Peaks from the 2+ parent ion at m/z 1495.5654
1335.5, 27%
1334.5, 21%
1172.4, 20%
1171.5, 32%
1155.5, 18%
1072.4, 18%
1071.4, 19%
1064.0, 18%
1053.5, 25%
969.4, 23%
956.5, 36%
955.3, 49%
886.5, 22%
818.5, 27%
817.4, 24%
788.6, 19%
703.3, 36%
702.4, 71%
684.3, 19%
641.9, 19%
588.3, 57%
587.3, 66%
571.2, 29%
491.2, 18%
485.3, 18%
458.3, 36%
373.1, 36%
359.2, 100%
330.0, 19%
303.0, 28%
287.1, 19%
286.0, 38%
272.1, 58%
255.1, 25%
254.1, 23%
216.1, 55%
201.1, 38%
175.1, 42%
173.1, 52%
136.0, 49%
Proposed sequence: unassigned

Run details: Sampled organism(s): Mus musculus. Acquisition was done on Orbitrap Fusion Lumos. Fragments were measured at unit resolution, so match them within 0.5 m/z.